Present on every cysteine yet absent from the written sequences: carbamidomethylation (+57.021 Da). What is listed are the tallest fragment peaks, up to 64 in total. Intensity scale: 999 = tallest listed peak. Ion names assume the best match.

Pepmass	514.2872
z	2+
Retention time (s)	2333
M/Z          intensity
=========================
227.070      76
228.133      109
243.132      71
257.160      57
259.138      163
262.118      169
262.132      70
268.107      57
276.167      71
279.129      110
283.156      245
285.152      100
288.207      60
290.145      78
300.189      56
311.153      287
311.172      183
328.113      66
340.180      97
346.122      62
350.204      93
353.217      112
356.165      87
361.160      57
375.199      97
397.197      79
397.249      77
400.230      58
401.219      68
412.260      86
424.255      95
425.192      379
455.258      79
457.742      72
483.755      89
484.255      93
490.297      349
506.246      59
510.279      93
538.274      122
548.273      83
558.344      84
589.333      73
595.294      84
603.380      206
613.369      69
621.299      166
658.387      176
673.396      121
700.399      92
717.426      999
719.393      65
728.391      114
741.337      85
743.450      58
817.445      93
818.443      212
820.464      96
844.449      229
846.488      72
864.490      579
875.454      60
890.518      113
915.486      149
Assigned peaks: 276.167 y2+, 490.297 y4+, 603.380 y5+, 717.426 y6+, 864.490 y7+, 311.153 b2+, 425.192 b3+, 538.274 b4+, 259.138 y2-NH3+, 700.399 y6-NH3+, 846.488 y7-H2O+, 283.156 a2+, 397.197 a3+, 510.279 a4+, 228.133 int NI, 262.118 int FN, 375.199 int FNI
Ranking: {"(+26.02)-HFNITLTR": 0.85, "another sequence or form": 0.15}
Theoretical neutral mass: 1026.5611 Da
Precursor error: -1.2 ppm
Intensity explained: 48%
Backbone bonds with an ion: 5 of 7
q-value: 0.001
Observed mass: 1026.560 Da
Stretches of unproven order: T5-L6, T7-R8

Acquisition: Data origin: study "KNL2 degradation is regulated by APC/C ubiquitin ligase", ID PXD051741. The sample is from Arabidopsis thaliana. Conditions of this sample: extract: IgG bead affinity purification, in-gel tryptic digest. The peptides come from proteins digested with trypsin. Measured on maXis.